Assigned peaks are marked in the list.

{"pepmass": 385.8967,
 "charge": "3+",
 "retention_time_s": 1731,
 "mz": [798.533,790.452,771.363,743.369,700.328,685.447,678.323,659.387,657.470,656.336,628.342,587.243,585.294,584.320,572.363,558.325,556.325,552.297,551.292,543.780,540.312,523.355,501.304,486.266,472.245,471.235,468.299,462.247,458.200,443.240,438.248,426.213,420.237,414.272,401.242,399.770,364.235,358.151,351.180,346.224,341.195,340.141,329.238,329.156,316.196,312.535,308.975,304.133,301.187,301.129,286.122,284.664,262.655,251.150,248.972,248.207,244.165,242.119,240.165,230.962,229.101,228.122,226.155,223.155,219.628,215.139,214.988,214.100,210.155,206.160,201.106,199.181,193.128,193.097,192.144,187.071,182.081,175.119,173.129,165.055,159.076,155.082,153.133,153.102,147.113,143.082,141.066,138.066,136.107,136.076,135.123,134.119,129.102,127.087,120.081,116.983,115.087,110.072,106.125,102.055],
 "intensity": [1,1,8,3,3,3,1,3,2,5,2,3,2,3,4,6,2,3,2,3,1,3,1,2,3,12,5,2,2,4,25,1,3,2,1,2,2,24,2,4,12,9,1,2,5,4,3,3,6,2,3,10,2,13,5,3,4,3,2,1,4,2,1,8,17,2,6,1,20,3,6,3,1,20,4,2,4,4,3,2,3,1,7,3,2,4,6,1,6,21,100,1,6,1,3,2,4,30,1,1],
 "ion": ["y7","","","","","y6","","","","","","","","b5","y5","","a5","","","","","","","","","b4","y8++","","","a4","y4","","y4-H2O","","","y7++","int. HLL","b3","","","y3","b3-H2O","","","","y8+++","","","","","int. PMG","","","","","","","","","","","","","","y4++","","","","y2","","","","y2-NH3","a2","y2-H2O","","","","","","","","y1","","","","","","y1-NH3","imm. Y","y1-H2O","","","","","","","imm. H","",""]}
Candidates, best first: {"GYHLLK[Label:13C(6)]PMGK[Label:13C(6)]": 0.99}
Mods: a heavy SILAC label on K6 and a heavy SILAC label on K10; Precursor error: +0.8 ppm; Bond coverage: 8 of 9; Source protein: Synaptic vesicle membrane protein VAT-1 homolog (Vat1, Q62465); Residues: 285-294; Measured neutral mass: 1154.668 Da

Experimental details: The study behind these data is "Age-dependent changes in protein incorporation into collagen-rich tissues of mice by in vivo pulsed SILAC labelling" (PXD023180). Organism(s): Mus musculus. The protease used was trypsin. The peptide ions were fragmented by HCD.